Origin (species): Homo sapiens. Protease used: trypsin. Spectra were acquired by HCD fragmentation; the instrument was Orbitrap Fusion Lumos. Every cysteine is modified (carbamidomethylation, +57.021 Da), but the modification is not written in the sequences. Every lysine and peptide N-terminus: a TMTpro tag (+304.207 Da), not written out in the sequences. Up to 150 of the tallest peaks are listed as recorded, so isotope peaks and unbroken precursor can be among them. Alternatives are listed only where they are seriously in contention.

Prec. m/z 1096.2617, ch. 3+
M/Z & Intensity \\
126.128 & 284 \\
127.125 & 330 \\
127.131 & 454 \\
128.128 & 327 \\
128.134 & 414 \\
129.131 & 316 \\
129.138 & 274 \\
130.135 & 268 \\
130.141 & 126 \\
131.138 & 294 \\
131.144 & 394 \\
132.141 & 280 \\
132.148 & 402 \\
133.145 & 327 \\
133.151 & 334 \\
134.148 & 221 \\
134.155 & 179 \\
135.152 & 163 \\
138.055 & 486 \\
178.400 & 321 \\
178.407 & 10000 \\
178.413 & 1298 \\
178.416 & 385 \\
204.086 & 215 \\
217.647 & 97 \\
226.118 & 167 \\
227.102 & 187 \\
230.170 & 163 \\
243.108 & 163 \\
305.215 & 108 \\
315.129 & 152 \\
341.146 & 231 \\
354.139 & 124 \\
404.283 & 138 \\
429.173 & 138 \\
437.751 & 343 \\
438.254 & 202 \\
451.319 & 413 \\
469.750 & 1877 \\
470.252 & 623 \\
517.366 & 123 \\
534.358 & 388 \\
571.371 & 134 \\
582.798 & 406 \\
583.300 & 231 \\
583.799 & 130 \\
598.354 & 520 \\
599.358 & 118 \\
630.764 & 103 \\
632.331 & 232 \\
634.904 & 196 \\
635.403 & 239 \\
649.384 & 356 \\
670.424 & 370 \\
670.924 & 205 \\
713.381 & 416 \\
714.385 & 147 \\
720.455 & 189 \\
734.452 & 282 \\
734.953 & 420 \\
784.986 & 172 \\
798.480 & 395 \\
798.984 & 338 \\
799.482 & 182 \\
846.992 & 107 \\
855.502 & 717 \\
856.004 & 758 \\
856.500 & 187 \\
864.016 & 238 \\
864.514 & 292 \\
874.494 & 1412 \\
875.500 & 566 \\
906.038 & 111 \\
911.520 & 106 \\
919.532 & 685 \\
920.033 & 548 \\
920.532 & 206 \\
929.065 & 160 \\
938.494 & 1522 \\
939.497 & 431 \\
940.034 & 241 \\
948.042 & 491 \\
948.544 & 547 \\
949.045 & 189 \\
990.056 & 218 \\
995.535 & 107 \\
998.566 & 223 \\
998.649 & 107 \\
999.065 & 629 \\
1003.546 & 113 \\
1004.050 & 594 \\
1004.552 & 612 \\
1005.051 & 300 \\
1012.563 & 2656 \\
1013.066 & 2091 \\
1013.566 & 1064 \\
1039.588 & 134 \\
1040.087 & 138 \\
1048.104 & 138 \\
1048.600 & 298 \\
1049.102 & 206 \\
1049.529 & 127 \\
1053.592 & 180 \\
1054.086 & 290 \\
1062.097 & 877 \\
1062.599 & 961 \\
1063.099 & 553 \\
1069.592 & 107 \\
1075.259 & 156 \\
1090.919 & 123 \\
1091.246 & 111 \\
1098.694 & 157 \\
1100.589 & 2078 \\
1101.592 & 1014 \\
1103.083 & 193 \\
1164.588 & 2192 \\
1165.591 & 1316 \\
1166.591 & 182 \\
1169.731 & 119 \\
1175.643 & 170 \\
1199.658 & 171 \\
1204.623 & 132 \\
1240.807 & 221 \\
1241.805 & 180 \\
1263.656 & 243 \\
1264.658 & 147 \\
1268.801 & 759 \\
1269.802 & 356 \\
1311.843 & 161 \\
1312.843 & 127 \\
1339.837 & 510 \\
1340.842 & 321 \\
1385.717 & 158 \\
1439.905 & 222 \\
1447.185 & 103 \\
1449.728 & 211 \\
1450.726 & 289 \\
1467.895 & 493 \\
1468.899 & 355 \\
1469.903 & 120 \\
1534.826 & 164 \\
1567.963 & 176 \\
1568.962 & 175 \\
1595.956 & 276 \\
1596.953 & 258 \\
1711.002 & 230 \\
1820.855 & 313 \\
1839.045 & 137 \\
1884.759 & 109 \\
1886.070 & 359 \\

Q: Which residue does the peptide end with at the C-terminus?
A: K (lysine).

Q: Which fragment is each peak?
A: 126.128 is reporter; 127.125 is reporter; 127.131 is reporter; 128.128 is reporter; 128.134 is reporter; 129.131 is reporter; 129.138 is reporter; 130.135 is reporter; 130.141 is reporter; 131.138 is reporter; 131.144 is reporter; 132.141 is reporter; 132.148 is reporter; 133.145 is reporter; 133.151 is reporter; 134.148 is reporter; 134.155 is reporter; 135.152 is reporter; 217.647 is y1-NH3²⁺; 226.118 is int. PQ; 227.102 is int. PE; 243.108 is int. QN; 305.215 is intact tag; 315.129 is int. QGE; 341.146 is int. PQD; 404.283 is b1; 429.173 is int. NQGE; 437.751 is y5-CH4SO²⁺; 438.254 is y5-CH4SO²⁺ 13C; 451.319 is y1; 469.750 is y5²⁺; 470.252 is y5²⁺ 13C; 517.366 is b2; 534.358 is y2-CH4SO; 582.798 is y7²⁺; 583.300 is y7²⁺ 13C; 583.799 is y7²⁺ 13C2; 598.354 is y2; 599.358 is y2 13C; 632.331 is y8²⁺; 634.904 is b9²⁺; 635.403 is b9²⁺ 13C; 649.384 is y3-CH4SO; 670.424 is b10²⁺; 670.924 is b10²⁺ 13C; 713.381 is y3; 714.385 is y3 13C; 734.452 is b11²⁺; 734.953 is b11²⁺ 13C; 798.480 is b12²⁺; 798.984 is b12²⁺ 13C; 799.482 is b12²⁺ 13C2; 846.992 is b13-NH3²⁺; 855.502 is b13²⁺; 856.004 is b13²⁺ 13C; 856.500 is b13²⁺ 13C2; 874.494 is y5-CH4SO; 875.500 is y5-CH4SO 13C; 919.532 is b14²⁺; 920.033 is b14²⁺ 13C; 920.532 is b14²⁺ 13C2; 938.494 is y5; 939.497 is y5 13C; 948.042 is b15²⁺; 948.544 is b15²⁺ 13C; 949.045 is b15²⁺ 13C2; 1004.050 is b16-NH3²⁺; 1004.552 is b16-NH3²⁺ 13C; 1005.051 is b16-NH3²⁺ 13C2; 1012.563 is b16²⁺; 1013.066 is b16²⁺ 13C; 1013.566 is b16²⁺ 13C2; 1049.529 is y6-H2O; 1053.592 is b17-NH3²⁺; 1054.086 is b17-NH3²⁺ 13C; 1062.097 is b17²⁺; 1062.599 is b17²⁺ 13C; 1063.099 is b17²⁺ 13C2; 1098.694 is b7; 1100.589 is y7-CH4SO; 1101.592 is y7-CH4SO 13C; 1164.588 is y7; 1165.591 is y7 13C; 1166.591 is y7 13C2; 1169.731 is b8; 1199.658 is y8-CH4SO; 1240.807 is a9; 1241.805 is a9 13C; 1263.656 is y8; 1264.658 is y8 13C; 1268.801 is b9; 1269.802 is b9 13C; 1311.843 is a10; 1312.843 is a10 13C; 1339.837 is b10; 1340.842 is b10 13C; 1385.717 is y22²⁺; 1439.905 is a11; 1449.728 is y10; 1450.726 is y10 13C; 1467.895 is b11; 1468.899 is b11 13C; 1469.903 is b11 13C2; 1567.963 is a12; 1568.962 is a12 13C; 1595.956 is b12; 1596.953 is b12 13C

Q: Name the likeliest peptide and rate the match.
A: VLRPQVTAVAQQNQGEVPEPQDM[+15.9949]K
Est. probability: 0.99

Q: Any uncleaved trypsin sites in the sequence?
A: None.